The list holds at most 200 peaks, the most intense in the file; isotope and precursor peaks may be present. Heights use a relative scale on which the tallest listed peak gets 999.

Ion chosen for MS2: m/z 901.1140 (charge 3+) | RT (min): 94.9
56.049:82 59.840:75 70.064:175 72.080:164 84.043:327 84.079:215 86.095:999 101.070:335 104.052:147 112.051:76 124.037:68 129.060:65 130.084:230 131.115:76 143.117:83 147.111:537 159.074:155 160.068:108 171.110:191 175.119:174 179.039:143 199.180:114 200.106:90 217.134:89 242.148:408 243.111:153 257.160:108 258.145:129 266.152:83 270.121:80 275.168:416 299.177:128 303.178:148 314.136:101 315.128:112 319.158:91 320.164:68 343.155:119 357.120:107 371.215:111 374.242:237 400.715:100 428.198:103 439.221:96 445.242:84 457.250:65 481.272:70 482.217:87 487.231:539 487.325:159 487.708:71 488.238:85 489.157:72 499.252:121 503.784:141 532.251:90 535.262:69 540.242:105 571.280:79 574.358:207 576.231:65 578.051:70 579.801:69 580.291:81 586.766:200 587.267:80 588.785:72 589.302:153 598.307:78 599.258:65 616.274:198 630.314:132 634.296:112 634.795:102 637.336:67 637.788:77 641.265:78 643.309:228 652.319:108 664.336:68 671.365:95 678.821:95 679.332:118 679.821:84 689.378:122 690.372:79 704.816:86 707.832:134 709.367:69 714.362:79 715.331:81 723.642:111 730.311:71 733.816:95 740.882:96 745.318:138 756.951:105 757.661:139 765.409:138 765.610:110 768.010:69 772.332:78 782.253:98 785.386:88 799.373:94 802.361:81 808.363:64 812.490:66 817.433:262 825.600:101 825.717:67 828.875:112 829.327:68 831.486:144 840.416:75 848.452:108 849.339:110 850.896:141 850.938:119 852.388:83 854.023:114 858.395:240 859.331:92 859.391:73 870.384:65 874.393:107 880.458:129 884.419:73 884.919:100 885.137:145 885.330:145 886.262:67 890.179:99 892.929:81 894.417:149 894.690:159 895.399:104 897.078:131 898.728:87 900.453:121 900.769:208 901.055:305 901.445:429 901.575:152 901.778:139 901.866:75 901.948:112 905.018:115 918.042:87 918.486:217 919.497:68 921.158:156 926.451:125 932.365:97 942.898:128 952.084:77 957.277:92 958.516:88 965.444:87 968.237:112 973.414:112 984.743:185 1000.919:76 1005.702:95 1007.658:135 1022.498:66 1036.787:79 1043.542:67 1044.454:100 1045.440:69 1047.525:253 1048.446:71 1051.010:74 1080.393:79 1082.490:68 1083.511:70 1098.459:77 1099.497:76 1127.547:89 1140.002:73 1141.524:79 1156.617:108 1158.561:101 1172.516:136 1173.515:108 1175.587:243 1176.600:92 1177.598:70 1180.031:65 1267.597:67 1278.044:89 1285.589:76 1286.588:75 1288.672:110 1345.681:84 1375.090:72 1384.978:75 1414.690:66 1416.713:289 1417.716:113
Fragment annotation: imm(V) = 72.080; imm(E-H2O) = 84.043; imm(K-NH3) = 84.079; imm(L/I) = 86.095; imm(Q) = 101.070; imm(M) = 104.052; y1-NH3+ = 130.084; internal-GL-CO = 143.117; y1+ = 147.111; internal-GL = 171.110; internal-QI = 242.148; y2-H2O+ = 257.160; y2-NH3+ = 258.145; y2+ = 275.168; internal-DAQ = 315.128; b3-NH3+ = 357.120; y3+ = 374.242; y7-NH3++ = 400.715; b4+ = 487.231; y4+ = 487.325; b4+ isotope = 488.238; y5+ = 574.358; b5-NH3+ = 599.258; b5+ = 616.274; y12-H2O++ = 664.336; y6-H2O+ = 671.365; y6+ = 689.378; b6+ = 745.318; y14++ = 765.409; y7+ = 817.433; b7+ = 858.395; b7+ isotope = 859.391; y8+ = 918.486; y8+ isotope = 919.497; b8+ = 973.414; y19++ = 1043.542; b9+ = 1044.454; y9+ = 1047.525; y10-NH3+ = 1158.561; b10+ = 1172.516; b10+ isotope = 1173.515; y10+ = 1175.587; y10+ isotope = 1176.600; y10+ 2nd isotope = 1177.598; b11-H2O+ = 1267.597; b11+ = 1285.589; b11+ isotope = 1286.588; y11+ = 1288.672; y12+ = 1345.681; y13+ = 1416.713; y13+ isotope = 1417.716
Proposed peptide: MNQIEELDAQIAGLQETQDSLVQK
Conf.: 99%
Modifications: none
Formula: C113H189N31O43S
Calculated mass: 2700.3276 Da
Error: -2.8 ppm
Matched intensity: 38%
Protein: Phage-shock protein (pspA, I3R7X6)
Neutral mass: 2700.320 Da

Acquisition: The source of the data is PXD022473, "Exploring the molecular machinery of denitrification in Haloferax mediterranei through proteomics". Species sampled: Haloferax mediterranei ATCC 33500. The sample: strain: R-4 (ATCC 33500); material: membrane fraction (detergent micelles); genotype: wild type; treatment: anaerobic with 50 mM nitrate (denitrifying); time: 6 days anaerobic incubation; medium: 20% salt water with 0.5% yeast extract; extract: Triton X-100 solubilised membrane proteins; method: reversed-phase peptide LC, positive ESI QTOF, Auto MS/MS. Proteolytic enzyme: trypsin. How were the ions fragmented? By CID.